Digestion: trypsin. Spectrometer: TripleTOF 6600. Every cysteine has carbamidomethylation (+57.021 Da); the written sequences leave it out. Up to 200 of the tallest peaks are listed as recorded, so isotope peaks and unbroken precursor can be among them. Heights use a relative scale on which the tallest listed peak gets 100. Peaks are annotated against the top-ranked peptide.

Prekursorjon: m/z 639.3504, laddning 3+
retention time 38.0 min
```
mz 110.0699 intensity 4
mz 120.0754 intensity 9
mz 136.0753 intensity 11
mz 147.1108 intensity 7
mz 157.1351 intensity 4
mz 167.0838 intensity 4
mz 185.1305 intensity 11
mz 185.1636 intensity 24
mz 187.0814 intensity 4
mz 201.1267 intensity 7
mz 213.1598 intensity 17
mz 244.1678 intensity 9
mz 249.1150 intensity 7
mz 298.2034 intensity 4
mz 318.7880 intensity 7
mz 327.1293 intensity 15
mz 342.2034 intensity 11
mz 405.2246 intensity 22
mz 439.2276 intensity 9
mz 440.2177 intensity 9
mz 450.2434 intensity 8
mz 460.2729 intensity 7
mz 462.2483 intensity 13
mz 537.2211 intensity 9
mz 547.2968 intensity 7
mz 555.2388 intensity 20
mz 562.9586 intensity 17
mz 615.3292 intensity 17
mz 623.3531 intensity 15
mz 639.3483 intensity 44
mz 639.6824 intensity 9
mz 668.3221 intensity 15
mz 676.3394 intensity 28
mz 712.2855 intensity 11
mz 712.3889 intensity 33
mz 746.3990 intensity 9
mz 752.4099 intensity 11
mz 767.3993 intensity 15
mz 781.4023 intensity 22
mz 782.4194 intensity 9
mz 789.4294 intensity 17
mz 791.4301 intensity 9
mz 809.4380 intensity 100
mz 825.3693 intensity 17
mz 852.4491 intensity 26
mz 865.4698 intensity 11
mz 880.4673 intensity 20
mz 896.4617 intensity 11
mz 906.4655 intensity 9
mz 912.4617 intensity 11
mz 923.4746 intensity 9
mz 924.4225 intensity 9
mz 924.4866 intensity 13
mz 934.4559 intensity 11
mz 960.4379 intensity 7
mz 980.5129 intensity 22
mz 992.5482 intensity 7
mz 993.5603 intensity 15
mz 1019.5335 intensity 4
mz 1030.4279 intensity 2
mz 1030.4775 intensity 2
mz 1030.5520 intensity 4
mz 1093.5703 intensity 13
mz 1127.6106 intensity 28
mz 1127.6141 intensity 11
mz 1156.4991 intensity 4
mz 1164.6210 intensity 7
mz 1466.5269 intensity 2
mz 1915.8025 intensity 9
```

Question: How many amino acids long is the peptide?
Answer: It contains 17 residues.

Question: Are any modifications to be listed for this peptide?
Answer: No, none to report.

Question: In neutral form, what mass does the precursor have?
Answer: The expression (m/z − 1.00728) × 3 evaluates to 1915.029 Da.

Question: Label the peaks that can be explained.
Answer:
y1	147.1108
a2	185.1636
b2	213.1598
PND internal	327.1293
IDL internal	342.2034
y7++	405.2246
y8++	462.2483
PNDID internal	555.2388
y5	615.3292
p+++	639.3483
p+++ 13C	639.6824
PNDIDL internal	668.3221
y6	712.3889
b7	767.3993
y7-H2O	791.4301
y7	809.4380
y15++	852.4491
b8	880.4673
y8-NH3	906.4655
y8	923.4746
b9	993.5603
y9-NH3	1019.5335

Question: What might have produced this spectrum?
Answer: VLPNDIDLLNPPPELEK (very high)

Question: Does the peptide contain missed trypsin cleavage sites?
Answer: No, none.

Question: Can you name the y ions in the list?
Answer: y1, y5, y6, y7, y8 and y15.

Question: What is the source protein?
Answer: 40S ribosomal protein S27 (CEY00_Acc14343, A0A2R6QRI2), residues 1 to 17.

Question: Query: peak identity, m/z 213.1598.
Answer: The annotation at m/z 213.1598 is b2, which stands for the first 2 residues (VL), charge 1+.